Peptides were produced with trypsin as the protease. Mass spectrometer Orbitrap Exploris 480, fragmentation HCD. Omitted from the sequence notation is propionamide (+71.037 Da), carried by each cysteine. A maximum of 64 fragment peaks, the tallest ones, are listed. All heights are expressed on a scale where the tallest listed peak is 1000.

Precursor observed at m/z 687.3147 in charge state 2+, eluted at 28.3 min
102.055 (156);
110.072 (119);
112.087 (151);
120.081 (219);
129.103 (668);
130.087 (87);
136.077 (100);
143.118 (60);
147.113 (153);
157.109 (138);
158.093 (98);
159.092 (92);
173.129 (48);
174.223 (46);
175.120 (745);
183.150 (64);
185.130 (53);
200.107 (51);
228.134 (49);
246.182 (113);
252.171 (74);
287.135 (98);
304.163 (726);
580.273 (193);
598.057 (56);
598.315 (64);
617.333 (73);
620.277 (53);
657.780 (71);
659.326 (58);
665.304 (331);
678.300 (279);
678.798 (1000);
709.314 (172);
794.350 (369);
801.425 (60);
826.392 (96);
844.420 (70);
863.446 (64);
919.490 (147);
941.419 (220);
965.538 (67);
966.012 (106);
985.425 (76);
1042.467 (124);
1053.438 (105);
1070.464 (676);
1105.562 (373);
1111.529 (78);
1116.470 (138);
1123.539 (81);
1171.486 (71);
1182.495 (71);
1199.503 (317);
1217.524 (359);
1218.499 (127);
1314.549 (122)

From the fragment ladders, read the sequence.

Neutral precursor mass: 1372.615 Da, from m/z 687.3147 at charge 2+.

From the C-terminus, the y series, with water plus one proton (19.018) as its origin:
y1 175.120: +156.102 = R
y2 304.163: +129.043 = E
y4 580.273: +276.110 = a gap that may be E + F (this step gives no order)
y5 709.314: +129.041 = E
y7 985.425: +276.111 = a gap that may be E + F (this step gives no order)
y8 1116.470: +131.045 = M
y9 1217.524: +101.054 = T
MH+ - last y ion: 156.10 = R

b series read N-terminus first; origin at a proton (1.007):
b 665.304: +664.297 = unidentified residues
b 794.350: +129.046 = E
b 941.419: +147.069 = F
b 1070.464: +129.045 = E
b 1199.503: +129.039 = E
From the last b ion to the whole peptide (MH+, less water): 156.11 = R

Sequence with mass gaps: RTM[gap 276.111]EFEER.

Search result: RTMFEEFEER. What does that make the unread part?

The gap of 276.111 is FE, calculated 276.111.
Its calculated mass is 1372.608 Da, and the precursor gives 1372.615.

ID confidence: 99%
Fragment annotation: y1 at 175.12, y2 at 304.16, y4 at 580.27, y5 at 709.31, y7 at 985.43, y8 at 1116.47, y9 at 1217.52, b5 at 665.30, b6 at 794.35, b7 at 941.42, b8 at 1070.46, b9 at 1199.50, y1-H2O at 157.11, y1-NH3 at 158.09, y2-NH3 at 287.14, b8-NH3 at 1053.44, a8 at 1042.47, parent-H2O^2+ at 678.30, parent-NH3^2+ at 678.80, immonium E at 102.06, immonium R-NH3 at 112.09, immonium F at 120.08